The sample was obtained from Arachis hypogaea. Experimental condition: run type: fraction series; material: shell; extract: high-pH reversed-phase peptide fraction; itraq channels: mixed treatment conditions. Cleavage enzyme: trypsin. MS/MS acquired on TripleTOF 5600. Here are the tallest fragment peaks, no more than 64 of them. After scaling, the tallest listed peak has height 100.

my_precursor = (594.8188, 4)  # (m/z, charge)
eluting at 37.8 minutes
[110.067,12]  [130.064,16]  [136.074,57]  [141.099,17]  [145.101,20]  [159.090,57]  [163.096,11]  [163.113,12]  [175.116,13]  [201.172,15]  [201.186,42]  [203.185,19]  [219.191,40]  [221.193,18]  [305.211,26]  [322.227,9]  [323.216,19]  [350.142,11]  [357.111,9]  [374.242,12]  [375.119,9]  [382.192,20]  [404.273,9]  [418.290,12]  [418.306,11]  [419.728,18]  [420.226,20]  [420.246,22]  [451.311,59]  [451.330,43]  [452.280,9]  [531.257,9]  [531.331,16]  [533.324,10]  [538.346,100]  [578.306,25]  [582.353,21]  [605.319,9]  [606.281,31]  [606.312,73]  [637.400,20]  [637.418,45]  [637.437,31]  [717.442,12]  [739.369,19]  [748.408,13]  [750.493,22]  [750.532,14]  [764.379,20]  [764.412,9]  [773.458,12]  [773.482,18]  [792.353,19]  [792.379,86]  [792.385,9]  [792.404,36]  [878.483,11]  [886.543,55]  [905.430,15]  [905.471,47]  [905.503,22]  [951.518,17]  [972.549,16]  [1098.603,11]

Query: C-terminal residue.
K, lysine.

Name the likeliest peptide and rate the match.
(itraq8)-DGEWLYADSDGIIVSK(itraq8) (99%)

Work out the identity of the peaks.
- 538.346: y(2)
- 606.312: b(3)
- 451.311: y(1)
- 136.074: immonium Y
- 159.090: immonium W
- 905.471: b(5)
- 637.418: y(3)
- 305.211: cleaved tag
- 578.306: a(3)
- 420.246: b(1)
- 750.493: y(4)
- 792.385: b(4)